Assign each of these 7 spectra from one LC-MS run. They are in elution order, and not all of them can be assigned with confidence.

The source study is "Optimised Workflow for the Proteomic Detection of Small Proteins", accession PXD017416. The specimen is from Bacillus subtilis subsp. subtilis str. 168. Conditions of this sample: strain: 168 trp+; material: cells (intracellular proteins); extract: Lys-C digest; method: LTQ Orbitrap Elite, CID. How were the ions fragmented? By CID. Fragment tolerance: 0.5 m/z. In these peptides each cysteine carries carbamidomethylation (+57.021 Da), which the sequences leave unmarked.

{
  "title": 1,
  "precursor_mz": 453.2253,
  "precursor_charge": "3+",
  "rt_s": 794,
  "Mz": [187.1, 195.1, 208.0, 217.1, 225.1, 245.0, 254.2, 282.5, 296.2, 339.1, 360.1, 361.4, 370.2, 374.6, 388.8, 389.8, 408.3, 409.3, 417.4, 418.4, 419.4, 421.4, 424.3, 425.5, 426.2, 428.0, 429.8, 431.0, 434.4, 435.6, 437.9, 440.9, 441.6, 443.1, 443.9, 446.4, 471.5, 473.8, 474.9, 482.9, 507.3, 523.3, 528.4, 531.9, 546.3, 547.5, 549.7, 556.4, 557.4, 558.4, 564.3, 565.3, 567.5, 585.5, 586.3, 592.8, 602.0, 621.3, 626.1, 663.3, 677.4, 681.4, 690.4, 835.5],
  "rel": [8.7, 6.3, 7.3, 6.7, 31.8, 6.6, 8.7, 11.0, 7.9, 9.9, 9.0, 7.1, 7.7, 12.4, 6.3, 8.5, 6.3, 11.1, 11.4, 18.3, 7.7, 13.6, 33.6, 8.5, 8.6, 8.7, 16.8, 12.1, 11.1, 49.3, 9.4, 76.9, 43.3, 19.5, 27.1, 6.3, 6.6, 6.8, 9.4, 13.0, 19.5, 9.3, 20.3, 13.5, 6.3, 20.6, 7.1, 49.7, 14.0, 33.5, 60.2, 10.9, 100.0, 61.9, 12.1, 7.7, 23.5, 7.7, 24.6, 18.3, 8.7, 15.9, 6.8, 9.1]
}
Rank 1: SHANIGTIGHVDH (confidence 0.99)
From protein: Elongation factor Tu (tuf, P33166)
Peptide ends: one end was not made by the enzyme
Residues the ladder does not order: V11-D12
Fragment matches: 225.1 = b(2)+ | 296.2 = b(3)+ | 339.1 = y(6)++ | 370.2 = y(3)+ | 388.8 = b(8)-H2O++ | 389.8 = y(7)++ | 418.4 = y(8)++ | 424.3 = y(12)+++ | 426.2 = b(9)++ | 474.9 = y(9)++ | 507.3 = y(4)+ | 523.3 = b(5)+ | 531.9 = y(10)++ | 546.3 = y(5)-H2O+ | 564.3 = y(5)+ | 565.3 = y(5)+ iso1 | 567.5 = y(11)++ | 592.8 = b(12)-H2O++ | 602.0 = b(12)++ | 677.4 = y(6)+ | 681.4 = b(7)+ | 835.5 = y(8)+

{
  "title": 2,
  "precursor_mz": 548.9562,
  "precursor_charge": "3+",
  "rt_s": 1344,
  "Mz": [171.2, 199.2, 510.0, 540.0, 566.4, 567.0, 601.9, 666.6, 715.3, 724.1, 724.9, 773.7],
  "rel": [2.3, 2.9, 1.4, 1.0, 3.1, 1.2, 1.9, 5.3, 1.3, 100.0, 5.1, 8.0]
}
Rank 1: VVDEAIN[Deamidated]QVSSQRAK (confidence 0.15); VVDEAINQVSSQ[Deamidated]RAK (confidence 0.10); VVDEAINQ[Deamidated]VSSQRAK (confidence 0.10)
Fragment matches (best match): 171.2 = a(2)+ | 199.2 = b(2)+ | 566.4 = y(10)++ | 666.6 = y(12)++ | 724.1 = y(13)++ | 773.7 = y(14)++

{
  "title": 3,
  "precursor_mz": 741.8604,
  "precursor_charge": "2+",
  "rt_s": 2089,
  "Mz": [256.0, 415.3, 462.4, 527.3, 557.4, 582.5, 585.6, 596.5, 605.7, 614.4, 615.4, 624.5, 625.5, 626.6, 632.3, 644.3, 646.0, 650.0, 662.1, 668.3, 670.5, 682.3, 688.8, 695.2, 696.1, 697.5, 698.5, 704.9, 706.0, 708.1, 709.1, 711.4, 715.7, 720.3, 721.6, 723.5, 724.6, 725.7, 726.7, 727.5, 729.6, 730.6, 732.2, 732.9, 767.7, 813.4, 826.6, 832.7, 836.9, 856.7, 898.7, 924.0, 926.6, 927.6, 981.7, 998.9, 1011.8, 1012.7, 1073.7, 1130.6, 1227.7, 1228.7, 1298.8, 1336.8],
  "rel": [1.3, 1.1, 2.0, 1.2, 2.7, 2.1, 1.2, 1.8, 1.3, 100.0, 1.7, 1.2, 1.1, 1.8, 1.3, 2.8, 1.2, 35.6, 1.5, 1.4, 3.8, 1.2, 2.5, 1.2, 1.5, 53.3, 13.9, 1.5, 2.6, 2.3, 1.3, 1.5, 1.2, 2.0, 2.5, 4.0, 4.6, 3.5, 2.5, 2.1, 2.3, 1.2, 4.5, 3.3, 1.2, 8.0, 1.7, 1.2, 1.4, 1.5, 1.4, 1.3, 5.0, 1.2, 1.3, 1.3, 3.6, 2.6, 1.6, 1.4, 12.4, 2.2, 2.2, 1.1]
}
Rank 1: AIAPGFISTDM[Oxidation]TDK (confidence 0.99)
From protein: 3-oxoacyl-[acyl-carrier-protein] reductase FabG (fabG, P51831)
Peptide ends: one end was not made by the enzyme
Residues the ladder does not order: A1-I2, P4-F6, S8-K14
Fragment matches: 557.4 = b(6)+ | 614.4 = y(11)++ | 650.0 = y(12)++ | 670.5 = b(7)+ | 697.5 = y(13)-H2O++ | 729.6 = a(8)+ | 732.9 = parent-H2O++ | 813.4 = y(7)+ | 926.6 = y(8)+ | 927.6 = y(8)+ iso1 | 1227.7 = y(11)+ | 1228.7 = y(11)+ iso1 | 1298.8 = y(12)+

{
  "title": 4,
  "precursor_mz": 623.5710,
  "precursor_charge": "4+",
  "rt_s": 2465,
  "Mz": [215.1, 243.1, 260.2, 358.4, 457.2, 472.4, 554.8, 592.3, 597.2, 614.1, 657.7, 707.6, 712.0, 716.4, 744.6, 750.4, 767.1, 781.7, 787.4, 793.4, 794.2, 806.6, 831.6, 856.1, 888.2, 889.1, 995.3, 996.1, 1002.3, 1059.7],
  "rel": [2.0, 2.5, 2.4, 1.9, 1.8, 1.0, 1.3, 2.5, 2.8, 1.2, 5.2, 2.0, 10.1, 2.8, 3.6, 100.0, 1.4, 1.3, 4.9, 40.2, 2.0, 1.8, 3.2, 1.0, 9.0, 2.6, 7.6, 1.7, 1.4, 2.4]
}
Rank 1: IEDYVVENDRRNSAIPMLDLK isolated at M+1 (confidence 0.80); IEDYVVENDRRN[Deamidated]SAIPMLDLK (confidence 0.10); IEDYVVEN[Deamidated]DRRNSAIPMLDLK (confidence 0.05)
From protein: 2,3,4,5-tetrahydropyridine-2,6-dicarboxylate N-acetyltransferase (dapH, O34981)
Fragment matches (best match): 215.1 = a(2)+ | 243.1 = b(2)+ | 260.2 = y(2)+ | 657.7 = y(17)+++ | 712.0 = y(18)+++ | 716.4 = y(6)+ | 750.4 = y(19)+++ | 793.4 = y(20)+++ | 831.6 = b(14)++ | 888.2 = b(15)++

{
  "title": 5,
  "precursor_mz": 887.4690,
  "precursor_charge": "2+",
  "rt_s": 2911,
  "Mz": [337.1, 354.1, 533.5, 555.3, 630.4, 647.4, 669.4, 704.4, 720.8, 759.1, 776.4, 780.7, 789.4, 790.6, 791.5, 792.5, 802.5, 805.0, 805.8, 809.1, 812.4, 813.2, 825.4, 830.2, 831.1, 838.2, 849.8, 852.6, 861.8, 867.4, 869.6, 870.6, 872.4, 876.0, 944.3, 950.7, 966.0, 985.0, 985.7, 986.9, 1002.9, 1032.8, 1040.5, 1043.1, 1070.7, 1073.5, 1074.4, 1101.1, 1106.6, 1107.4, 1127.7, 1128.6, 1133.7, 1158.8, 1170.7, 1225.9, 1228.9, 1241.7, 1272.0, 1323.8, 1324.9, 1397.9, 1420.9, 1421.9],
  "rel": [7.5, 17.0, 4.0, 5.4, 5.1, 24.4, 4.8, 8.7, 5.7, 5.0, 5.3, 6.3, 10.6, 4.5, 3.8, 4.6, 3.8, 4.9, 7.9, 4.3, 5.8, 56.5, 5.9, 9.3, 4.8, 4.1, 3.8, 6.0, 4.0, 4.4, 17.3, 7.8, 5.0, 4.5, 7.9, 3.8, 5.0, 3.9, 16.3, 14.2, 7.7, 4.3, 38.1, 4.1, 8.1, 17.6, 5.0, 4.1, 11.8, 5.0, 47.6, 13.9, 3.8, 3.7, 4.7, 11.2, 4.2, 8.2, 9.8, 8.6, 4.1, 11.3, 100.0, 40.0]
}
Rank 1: ANPAPPVGPALGQAGVNIM (confidence 0.99)
From protein: Large ribosomal subunit protein uL11 (rplK, Q06796)
Peptide ends: one end was not made by the enzyme
Residues the ladder does not order: A1-A4, P6-V7, P9-A10, G12-Q13, G15-V16, N17-M19
Fragment matches: 337.1 = b(4)-NH3+ | 354.1 = b(4)+ | 533.5 = y(5)+ | 630.4 = b(7)-NH3+ | 647.4 = b(7)+ | 704.4 = b(8)+ | 789.4 = y(8)+ | 872.4 = b(10)+ | 985.7 = b(11)+ | 1070.7 = y(11)+ | 1127.7 = y(12)+ | 1128.6 = y(12)+ iso1 | 1170.7 = b(13)+ | 1241.7 = b(14)+ | 1323.8 = y(14)+ | 1324.9 = y(14)+ iso1 | 1397.9 = b(16)+ | 1420.9 = y(15)+ | 1421.9 = y(15)+ iso1

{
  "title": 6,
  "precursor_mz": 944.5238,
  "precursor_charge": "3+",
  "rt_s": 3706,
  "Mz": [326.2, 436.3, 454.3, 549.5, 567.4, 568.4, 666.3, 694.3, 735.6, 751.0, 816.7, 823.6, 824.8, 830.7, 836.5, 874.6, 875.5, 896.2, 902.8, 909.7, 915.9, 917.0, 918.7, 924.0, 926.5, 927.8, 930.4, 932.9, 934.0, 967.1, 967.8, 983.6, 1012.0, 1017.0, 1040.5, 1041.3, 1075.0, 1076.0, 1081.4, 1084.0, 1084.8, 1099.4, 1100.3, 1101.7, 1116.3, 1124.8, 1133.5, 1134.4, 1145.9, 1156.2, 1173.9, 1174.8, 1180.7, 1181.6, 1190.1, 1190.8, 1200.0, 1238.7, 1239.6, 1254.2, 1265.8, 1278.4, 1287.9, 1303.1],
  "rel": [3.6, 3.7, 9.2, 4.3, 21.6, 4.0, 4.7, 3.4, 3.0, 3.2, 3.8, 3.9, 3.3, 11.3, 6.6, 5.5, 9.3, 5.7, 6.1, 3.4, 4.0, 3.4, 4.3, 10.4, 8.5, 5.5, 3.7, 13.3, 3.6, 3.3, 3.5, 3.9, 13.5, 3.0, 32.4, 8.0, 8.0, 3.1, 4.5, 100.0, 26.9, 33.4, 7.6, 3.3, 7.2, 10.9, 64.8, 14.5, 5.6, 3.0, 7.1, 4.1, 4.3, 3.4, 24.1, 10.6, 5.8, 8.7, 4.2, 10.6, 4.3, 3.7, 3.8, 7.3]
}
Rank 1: [Delta:H(2)C(2)]-EGIQLVSGGTDNHLILVDLRSLGLTGK (confidence 0.40)
Fragment matches: 326.2 = b(3)+ | 436.3 = b(4)-H2O+ | 454.3 = b(4)+ | 549.5 = b(5)-H2O+ | 567.4 = b(5)+ | 568.4 = b(5)+ iso1 | 666.3 = b(6)+ | 875.5 = y(16)++ | 926.5 = y(9)-H2O+ | 932.9 = y(17)++ | 1012.0 = y(19)++ | 1040.5 = y(20)++ | 1075.0 = y(21)-H2O++ or y(21)-NH3++ | 1084.0 = y(21)++ | 1133.5 = y(22)++ | 1190.1 = y(23)++ | 1254.2 = y(24)++

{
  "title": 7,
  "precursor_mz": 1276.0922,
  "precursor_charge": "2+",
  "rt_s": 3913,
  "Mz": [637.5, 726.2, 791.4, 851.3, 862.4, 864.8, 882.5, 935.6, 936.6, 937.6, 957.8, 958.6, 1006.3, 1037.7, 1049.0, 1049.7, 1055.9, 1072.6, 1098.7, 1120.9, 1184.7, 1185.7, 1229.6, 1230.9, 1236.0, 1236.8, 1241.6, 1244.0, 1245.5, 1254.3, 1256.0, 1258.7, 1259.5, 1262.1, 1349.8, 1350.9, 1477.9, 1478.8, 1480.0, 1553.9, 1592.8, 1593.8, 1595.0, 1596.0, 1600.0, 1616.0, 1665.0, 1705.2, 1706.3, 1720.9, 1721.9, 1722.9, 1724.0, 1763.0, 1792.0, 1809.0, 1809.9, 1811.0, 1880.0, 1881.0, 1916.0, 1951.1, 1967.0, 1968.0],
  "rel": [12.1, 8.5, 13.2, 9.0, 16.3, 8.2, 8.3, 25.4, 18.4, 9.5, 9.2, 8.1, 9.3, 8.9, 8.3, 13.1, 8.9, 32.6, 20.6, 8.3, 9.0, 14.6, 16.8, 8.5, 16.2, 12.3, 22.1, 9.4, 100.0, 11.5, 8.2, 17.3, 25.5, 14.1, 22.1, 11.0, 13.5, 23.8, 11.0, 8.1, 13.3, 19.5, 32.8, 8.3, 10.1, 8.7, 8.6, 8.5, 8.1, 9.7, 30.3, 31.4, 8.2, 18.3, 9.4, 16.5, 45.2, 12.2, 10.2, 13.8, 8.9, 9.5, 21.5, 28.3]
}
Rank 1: GAEITISASGADENDALN[Deamidated]ALEETMK (confidence 0.90)
From protein: Phosphocarrier protein HPr (ptsH, P08877)
Residues the ladder does not order: G1-I6, N14-A16, N18-L20, E21-K25
Fragment matches: 637.5 = y(5)+ | 936.6 = y(8)+ | 937.6 = y(8)+ iso1 | 958.6 = b(11)+ | 1049.7 = y(9)+ | 1184.7 = b(13)-H2O+ | 1349.8 = y(12)+ | 1350.9 = y(12)+ iso1 | 1478.8 = y(13)+ | 1480.0 = y(13)+ iso1 | 1593.8 = y(14)+ | 1616.0 = b(17)+ | 1665.0 = y(15)+ | 1721.9 = y(16)+ | 1722.9 = y(16)+ iso1 | 1809.0 = y(17)+ | 1880.0 = y(18)+ | 1881.0 = y(18)+ iso1 | 1967.0 = y(19)+ | 1968.0 = y(19)+ iso1